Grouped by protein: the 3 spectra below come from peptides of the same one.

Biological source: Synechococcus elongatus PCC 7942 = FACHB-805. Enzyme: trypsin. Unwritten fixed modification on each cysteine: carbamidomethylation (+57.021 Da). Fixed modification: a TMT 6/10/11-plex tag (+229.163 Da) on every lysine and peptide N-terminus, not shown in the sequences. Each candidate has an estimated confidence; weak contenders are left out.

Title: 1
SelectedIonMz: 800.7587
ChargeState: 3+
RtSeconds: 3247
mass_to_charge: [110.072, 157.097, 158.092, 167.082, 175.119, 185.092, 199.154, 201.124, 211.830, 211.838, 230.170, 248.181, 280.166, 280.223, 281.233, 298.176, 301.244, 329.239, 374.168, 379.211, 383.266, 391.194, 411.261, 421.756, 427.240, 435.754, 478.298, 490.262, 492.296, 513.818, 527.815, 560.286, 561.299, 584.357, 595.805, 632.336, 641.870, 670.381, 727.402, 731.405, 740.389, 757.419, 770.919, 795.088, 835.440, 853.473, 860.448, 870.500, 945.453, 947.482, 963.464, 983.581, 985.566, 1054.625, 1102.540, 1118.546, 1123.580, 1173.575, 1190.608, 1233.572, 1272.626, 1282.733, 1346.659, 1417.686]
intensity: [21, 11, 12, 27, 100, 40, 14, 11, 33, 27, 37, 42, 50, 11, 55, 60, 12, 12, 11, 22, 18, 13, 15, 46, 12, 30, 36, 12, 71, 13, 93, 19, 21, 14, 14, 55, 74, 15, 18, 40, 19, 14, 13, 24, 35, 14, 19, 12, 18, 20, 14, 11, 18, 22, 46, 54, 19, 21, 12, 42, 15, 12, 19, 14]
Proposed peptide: DRQQLLAIDGNSEVAAVTDR
Probability correct: 0.99
Fragment annotation: 158.092 is y1-NH3; 175.119 is y1; 201.124 is internal VT; 230.170 is whole tag; 374.168 is y3-NH3; 379.211 is b4++; 391.194 is y3; 427.240 is b5-NH3++; 435.754 is b5++; 490.262 is y4; 492.296 is b6++; 527.815 is b7++; 561.299 is y5; 584.357 is b8++; 632.336 is y6; 641.870 is b9++; 670.381 is b10++; 727.402 is b11++; 731.405 is y7; 740.389 is b4-NH3; 757.419 is b4; 770.919 is b12++; 795.088 is precursor-NH3+++; 835.440 is b13++; 853.473 is b5-NH3; 860.448 is y8; 870.500 is b5; 947.482 is y9; 983.581 is b6; 1054.625 is b7; 1118.546 is y11; 1233.572 is y12; 1282.733 is b9; 1346.659 is y13; 1417.686 is y14

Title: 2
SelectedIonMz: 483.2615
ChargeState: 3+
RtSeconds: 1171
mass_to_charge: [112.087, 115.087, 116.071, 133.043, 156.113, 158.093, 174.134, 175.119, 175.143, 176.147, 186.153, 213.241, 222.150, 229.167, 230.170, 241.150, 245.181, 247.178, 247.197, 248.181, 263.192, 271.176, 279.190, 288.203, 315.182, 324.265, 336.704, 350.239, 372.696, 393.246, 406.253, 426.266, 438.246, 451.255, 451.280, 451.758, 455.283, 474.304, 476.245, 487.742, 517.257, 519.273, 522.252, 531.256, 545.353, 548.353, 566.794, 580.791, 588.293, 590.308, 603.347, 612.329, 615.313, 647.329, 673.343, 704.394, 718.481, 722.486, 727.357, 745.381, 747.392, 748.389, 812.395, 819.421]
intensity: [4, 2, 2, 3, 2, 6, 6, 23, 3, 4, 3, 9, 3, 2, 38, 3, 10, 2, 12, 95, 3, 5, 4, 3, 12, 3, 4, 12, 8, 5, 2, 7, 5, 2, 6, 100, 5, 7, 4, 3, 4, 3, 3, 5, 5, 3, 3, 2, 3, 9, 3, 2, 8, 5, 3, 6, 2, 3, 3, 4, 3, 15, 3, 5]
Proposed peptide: GRADDTESVIR
Probability correct: 0.99
Fragment annotation: 112.087 is Imm-R-NH3; 158.093 is y1-NH3; 175.119 is y1; 222.150 is b2++; 230.170 is whole tag; 271.176 is y2-NH3; 288.203 is y2; 315.182 is b4++; 372.696 is b5++; 426.266 is b2-NH3; 474.304 is y4; 487.742 is b7++; 522.252 is b8-H2O++; 531.256 is b8++; 580.791 is b9++; 603.347 is y5; 612.329 is b4-NH3; 704.394 is y6; 727.357 is b5-NH3; 819.421 is y7

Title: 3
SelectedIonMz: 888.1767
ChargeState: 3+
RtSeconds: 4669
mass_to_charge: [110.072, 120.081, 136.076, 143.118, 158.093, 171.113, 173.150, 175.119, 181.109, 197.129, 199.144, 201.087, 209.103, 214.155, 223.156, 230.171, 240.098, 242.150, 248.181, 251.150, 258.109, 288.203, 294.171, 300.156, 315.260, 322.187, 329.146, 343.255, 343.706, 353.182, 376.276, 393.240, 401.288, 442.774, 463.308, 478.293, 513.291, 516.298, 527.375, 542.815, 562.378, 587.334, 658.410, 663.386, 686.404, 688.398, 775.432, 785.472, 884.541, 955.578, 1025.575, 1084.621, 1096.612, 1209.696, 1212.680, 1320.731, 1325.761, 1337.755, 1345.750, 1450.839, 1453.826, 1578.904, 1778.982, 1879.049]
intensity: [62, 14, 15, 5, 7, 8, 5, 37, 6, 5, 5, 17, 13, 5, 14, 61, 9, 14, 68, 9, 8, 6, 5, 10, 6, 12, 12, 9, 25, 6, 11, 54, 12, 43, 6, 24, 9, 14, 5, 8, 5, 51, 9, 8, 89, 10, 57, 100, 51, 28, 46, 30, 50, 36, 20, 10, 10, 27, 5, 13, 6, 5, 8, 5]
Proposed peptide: GTQAVVVAEQLQLAHISTGELLR
Probability correct: 0.99
Fragment annotation: 110.072 is Imm-H; 143.118 is internal AV-CO; 158.093 is y1-NH3; 171.113 is internal AV; 175.119 is y1; 181.109 is internal AH-CO; 199.144 is internal VV; 201.087 is internal AE; 209.103 is internal AH; 214.155 is internal QL-CO; 223.156 is internal HI-CO; 230.171 is whole tag; 240.098 is internal EQ-H2O; 242.150 is internal QL; 251.150 is internal HI; 258.109 is internal EQ; 288.203 is y2; 300.156 is internal VAE; 322.187 is internal LAH; 329.146 is internal AEQ; 401.288 is y3; 513.291 is y9++; 516.298 is b3; 587.334 is b4; 658.410 is a5; 686.404 is b5; 688.398 is y6; 775.432 is y7; 785.472 is b6; 884.541 is b7; 955.578 is b8; 1025.575 is y9; 1084.621 is b9; 1096.612 is y10; 1209.696 is y11; 1212.680 is b10; 1320.731 is y12-NH3; 1325.761 is b11; 1337.755 is y12; 1450.839 is y13; 1453.826 is b12; 1578.904 is y14; 1778.982 is y16

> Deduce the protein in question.
Adenylate kinase (adk, Q31L26).

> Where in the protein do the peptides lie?
GTQAVVVAEQLQLAHISTGELLR (15-37), GRADDTESVIR (129-139), DRQQLLAIDGNSEVAAVTDR (158-177).

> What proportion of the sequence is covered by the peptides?
54 of 186 residues covered (29%).